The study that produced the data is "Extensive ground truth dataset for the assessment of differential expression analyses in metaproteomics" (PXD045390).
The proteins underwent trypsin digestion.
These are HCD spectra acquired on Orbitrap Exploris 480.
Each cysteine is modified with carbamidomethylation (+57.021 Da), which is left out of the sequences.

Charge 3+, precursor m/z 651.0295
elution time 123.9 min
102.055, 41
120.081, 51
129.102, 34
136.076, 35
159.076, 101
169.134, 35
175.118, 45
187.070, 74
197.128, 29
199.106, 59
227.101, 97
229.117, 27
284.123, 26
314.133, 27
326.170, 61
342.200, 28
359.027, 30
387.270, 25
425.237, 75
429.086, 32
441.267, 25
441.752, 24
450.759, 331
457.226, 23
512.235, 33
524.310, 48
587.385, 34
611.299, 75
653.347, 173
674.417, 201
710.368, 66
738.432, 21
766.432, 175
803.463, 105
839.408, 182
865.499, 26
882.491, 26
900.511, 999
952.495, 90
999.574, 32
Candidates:
* DAPVEVVELVPESSIVLR (confident, 99%)
Modified residues: none
Molecular formula: C87H147N21O29
Calculated mass: 1950.0674 Da
Precursor error: -0.4 ppm
Explained intensity: 87%
Backbone bonds with an ion: 13 of 17
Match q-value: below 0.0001
Measured neutral mass: 1950.067 Da
Residues whose order the peaks leave open: D1-A2, V4-E5, S14-I15, V16-L17
Matched peaks:
102.055 → immonium E
159.076 → a2+
169.134 → internal PV-CO
175.118 → y1+
187.070 → b2+
197.128 → internal PV
199.106 → internal PE-CO
227.101 → internal PE
229.117 → internal VE
284.123 → b3+
314.133 → internal PES
326.170 → internal PVE
342.200 → internal VEL
387.270 → y3+
425.237 → internal PVEV
441.267 → internal VVEL
441.752 → y8-H2O++
450.759 → y8++
457.226 → internal EVVE
512.235 → b5+
587.385 → y5+
611.299 → b6+
653.347 → internal PVEVVE
674.417 → y6+
710.368 → b7+
803.463 → y7+
839.408 → b8+
900.511 → y8+
952.495 → b9+
999.574 → y9+